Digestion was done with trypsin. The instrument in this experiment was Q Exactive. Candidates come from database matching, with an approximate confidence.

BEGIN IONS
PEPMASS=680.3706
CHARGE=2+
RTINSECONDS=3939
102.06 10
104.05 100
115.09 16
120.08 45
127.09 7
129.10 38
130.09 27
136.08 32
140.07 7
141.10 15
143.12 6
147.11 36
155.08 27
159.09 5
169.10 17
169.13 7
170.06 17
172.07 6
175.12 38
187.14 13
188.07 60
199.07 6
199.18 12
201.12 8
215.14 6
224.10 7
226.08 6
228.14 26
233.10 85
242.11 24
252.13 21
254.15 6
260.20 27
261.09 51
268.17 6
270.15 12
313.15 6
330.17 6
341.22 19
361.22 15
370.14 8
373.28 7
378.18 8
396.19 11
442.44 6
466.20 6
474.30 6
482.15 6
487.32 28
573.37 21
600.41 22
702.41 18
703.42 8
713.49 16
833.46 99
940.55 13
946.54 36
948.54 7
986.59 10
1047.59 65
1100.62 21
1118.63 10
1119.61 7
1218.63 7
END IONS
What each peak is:
102.06 immonium E
104.05 immonium M
175.12 y1
224.10 b3-H2O
242.11 b3
252.13 internal PAT-H2O
270.15 internal PAT
313.15 b4
361.22 y3
396.19 b5-H2O
474.30 y4
573.37 y5
702.41 y6
833.46 y7
946.54 y8
1047.59 y9
1100.62 y10-H2O
1118.63 y10
Likeliest peptide: SGPATIMEVLSVR
Assignment confidence: 0.99
Monoisotopic mass: 1358.7228 Da; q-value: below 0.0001; Protein: Glycosyltransferase (FUT82_06645, A0A0B7GTH7); Observed mass: 1358.727 Da
Probably mixed in: MENGSELLNLLK [z=2] - y1 147.11, y2 260.20, b2 261.09, y3 373.28, y4 487.32, y5 600.41, y6 713.49, y9 986.59